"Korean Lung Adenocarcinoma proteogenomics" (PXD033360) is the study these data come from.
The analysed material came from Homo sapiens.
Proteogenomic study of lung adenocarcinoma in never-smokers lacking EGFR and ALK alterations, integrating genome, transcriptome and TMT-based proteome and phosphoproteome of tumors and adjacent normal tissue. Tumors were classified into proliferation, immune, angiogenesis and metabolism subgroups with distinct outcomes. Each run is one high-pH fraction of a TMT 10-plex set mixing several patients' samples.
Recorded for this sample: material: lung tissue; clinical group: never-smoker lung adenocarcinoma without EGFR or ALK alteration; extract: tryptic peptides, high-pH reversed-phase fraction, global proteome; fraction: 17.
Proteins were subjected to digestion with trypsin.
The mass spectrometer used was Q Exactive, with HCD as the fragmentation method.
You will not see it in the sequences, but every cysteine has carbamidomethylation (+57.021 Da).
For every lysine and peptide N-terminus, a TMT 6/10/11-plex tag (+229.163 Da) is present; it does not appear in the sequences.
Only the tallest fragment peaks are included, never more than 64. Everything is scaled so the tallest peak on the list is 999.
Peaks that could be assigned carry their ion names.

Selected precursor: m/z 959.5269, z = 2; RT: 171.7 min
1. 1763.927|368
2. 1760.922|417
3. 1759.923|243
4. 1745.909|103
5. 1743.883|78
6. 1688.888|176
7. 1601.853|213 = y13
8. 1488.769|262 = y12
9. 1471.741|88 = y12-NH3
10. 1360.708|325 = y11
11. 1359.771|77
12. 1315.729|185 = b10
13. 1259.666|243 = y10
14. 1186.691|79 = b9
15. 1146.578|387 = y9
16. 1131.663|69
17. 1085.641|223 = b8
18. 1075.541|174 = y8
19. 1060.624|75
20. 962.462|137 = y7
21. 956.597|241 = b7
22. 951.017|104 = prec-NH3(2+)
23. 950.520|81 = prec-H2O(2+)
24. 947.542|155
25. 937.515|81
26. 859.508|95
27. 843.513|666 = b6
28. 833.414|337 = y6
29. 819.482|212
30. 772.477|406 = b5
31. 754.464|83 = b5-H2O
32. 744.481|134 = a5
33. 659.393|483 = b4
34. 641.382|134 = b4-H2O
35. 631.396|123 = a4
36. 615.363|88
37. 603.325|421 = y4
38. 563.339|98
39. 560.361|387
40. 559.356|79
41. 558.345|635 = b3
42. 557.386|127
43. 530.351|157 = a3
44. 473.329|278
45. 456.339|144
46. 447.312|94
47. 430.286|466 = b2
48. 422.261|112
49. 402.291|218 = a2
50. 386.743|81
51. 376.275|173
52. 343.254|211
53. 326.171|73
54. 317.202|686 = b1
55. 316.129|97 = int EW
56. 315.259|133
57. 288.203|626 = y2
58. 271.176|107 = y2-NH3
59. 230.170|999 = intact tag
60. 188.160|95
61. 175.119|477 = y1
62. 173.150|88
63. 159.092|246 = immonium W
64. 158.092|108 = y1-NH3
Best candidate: SLQTLALETEWELR [99%]
PTMs: only the fixed ones
Elemental formula: C83[13C]4H141N20[15N]O27
Precursor mass error: -0.9 ppm
Backbone bonds with an ion: 12 of 13
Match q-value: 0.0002
Protein match: ER membrane protein complex subunit 1 (EMC1, Q8N766)
Protein positions: 244-257
Taxon: Homo sapiens